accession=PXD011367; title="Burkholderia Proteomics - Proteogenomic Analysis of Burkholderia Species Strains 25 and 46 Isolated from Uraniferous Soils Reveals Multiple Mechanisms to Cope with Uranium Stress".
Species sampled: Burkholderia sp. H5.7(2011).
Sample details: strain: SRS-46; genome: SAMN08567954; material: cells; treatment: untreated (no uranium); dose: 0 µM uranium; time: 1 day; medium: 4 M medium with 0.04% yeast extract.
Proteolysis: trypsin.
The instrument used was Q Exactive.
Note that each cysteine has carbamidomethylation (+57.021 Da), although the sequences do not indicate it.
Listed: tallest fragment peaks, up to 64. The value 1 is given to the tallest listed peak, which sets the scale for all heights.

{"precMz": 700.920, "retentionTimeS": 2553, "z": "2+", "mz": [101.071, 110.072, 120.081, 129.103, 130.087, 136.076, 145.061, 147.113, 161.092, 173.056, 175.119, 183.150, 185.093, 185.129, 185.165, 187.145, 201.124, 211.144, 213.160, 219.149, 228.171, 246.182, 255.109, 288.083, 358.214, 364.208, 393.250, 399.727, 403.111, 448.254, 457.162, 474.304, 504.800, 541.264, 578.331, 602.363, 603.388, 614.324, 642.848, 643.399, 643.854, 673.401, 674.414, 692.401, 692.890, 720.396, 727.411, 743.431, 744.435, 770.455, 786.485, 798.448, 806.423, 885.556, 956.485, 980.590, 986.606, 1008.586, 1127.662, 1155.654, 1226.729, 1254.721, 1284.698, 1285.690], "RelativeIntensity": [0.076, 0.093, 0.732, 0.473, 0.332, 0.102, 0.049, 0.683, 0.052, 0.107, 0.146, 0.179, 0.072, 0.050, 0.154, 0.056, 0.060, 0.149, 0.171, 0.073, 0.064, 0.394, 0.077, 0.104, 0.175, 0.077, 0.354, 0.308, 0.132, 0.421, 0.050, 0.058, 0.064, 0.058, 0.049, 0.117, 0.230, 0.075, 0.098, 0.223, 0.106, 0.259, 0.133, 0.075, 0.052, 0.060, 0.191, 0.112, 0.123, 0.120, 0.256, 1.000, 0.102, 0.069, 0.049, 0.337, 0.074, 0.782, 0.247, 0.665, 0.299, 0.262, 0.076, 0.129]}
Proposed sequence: DRLTQLAPIFVK
Assignment confidence: firm, 99%
Calculated mass: 1399.8187 Da
Intensity explained: 73%
Bond coverage: 8 of 11
Neutral mass: 1399.825 Da
Residues whose order the peaks leave open: R2-Q5
Peak assignments:
147.113: y1
246.182: y2
393.250: y3
603.388: y5
643.399: y11 2+
614.324: b5
727.411: b6
364.208: b6 2+
798.448: b7
399.727: b7 2+
448.254: b8 2+
1008.586: b9
504.800: b9 2+
1155.654: b10
578.331: b10 2+
1254.721: b11
129.103: y1-H2O
130.087: y1-NH3
228.171: y2-H2O
255.109: b2-NH3
770.455: a7
980.590: a9
1127.662: a10
1226.729: a11
692.401: p-NH3 2+
183.150: internal PI-CO
185.129: internal LA
211.144: internal PI
358.214: internal PIF
101.071: imm Q
120.081: imm F